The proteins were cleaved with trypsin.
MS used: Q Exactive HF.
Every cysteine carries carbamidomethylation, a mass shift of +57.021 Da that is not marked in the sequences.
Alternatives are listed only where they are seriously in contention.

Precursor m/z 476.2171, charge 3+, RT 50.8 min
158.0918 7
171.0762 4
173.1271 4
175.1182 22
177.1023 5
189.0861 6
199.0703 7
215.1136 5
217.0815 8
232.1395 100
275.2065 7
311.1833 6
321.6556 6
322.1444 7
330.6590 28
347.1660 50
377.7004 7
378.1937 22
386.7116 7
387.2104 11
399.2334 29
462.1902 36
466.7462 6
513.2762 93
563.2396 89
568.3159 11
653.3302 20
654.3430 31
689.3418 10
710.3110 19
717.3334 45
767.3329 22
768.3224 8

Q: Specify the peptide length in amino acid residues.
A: The peptide has 12 residues.

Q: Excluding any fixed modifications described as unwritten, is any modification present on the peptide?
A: Yes. Modification list: oxidation on M5.

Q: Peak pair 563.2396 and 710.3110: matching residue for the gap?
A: The peaks are 147.0714 apart, matching phenylalanine (F) with residue mass 147.0684.

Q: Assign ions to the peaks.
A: 175.1182 y(1)+ +R; 232.1395 y(2)+ +G; 347.1660 y(3)+ +D; 462.1902 y(4)+ +D; 563.2396 y(5)+ +T; 710.3110 y(6)+ +F; 767.3329 y(7)+ +G; 399.2334 b(3)+ +RLE; 513.2762 b(4)+ +N; 330.6590 b(5)++ +M(ox); 717.3334 b(6)+ +G; 158.0918 y(1)-NH3+; 215.1136 y(2)-NH3+; 321.6556 b(5)-H2O++; 322.1444 b(5)-NH3++; 653.3302 b(6)-CH4SO+; 689.3418 a(6)+; 189.0861 internal-TD-CO; 199.0703 internal-TD-H2O; 217.0815 internal-TD

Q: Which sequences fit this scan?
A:
1) RLENM(ox)GFTDDGR 0.99

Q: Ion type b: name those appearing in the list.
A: b3, b4, b5 and b6.

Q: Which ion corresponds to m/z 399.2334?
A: m/z 399.2334 = b(3)+; the first 3 residues (RLE), charge 1+.

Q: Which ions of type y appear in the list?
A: y1, y2, y3, y4, y5, y6 and y7.